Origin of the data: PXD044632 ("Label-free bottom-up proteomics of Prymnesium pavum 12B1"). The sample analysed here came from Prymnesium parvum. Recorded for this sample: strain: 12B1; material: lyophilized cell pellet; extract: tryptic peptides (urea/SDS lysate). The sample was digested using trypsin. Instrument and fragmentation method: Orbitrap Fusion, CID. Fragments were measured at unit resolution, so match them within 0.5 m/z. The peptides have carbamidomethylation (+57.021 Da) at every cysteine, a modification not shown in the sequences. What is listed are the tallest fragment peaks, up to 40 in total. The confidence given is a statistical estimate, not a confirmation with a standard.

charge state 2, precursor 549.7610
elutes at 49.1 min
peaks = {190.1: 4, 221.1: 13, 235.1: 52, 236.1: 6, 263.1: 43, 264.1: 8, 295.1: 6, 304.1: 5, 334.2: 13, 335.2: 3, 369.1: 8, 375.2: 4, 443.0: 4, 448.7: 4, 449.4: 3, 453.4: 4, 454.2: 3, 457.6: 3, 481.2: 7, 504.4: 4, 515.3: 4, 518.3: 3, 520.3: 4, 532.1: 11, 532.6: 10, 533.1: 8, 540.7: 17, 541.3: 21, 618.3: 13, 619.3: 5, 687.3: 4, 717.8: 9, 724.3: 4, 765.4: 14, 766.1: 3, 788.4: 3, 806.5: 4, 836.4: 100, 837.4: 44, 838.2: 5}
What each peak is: 235.1 is a2; 263.1 is b2; 304.1 is y2; 334.2 is b3; 375.2 is y3; 481.2 is b4; 540.7 is precursor-H2O++; 618.3 is y5; 619.3 is y5 isotope; 724.3 is b6; 765.4 is y6; 836.4 is y7; 837.4 is y7 isotope
Candidate peptides: {"YVAFNEAER": 0.99}
Intensity explained: 66% | Backbone bonds with an ion: 5 of 8 | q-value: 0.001 | Species: Prymnesium parvum